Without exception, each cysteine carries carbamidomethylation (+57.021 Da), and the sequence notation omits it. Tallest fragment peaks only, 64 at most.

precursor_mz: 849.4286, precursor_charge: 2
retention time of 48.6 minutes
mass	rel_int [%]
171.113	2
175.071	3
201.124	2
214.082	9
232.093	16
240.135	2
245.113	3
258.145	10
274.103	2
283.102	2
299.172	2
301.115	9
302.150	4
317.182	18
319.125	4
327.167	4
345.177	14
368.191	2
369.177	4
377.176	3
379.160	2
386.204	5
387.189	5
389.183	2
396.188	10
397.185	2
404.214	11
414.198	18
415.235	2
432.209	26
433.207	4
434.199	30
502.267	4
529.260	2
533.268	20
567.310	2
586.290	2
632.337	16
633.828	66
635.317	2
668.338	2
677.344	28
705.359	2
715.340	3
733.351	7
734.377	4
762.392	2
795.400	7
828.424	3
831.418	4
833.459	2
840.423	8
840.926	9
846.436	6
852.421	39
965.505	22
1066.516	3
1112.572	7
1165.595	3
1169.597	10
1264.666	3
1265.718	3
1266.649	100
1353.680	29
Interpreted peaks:
377.176  y3 +RSD
434.199  y4 +G
533.268  y5 +V
632.337  y6 +V
795.400  y7 +Y
852.421  y8 +G
965.505  y9 +L
1112.572  y10 +F
1169.597  y11 +G
1266.649  y12 +P
633.828  y12^2
1353.680  y13 +S
677.344  y13^2
762.392  y15^2 +GL
175.071  b2 +SS
232.093  b3 +G
345.177  b4 +L
432.209  b5 +S
529.260  b6 +P
733.351  b8 +GF
846.436  b9 +L
1066.516  b11 +GY
1165.595  b12 +V
1264.666  b13 +V
668.338  y13-H2O^2
214.082  b3-H2O
327.167  b4-H2O
414.198  b5-H2O
715.340  b8-H2O
828.424  b9-H2O
317.182  a4
404.214  a5
705.359  a8
840.423  precursor-H2O^2
171.113  GL internal
201.124  LS internal
240.135  SGL-H2O internal
258.145  SGL internal
302.150  PGF internal
389.183  SPGF internal
415.235  PGFL internal
635.317  PGFLGY internal
840.926  precursor-H2O^2 13C
Leading candidate: SSGLSPGFLGYVVGRSD
Assignment confidence: near certain, 99%
Also possible: none in contention
Modified residues: none
Molecular formula: C75H116N20O25
Calculated monoisotopic mass: 1696.8420 Da
Mass error: +0.4 ppm
Observed mass: 1696.843 Da

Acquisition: Sample conditions: run type: standard. Precursor fragmentation: HCD. No biological sample was used; the peptides were synthesised.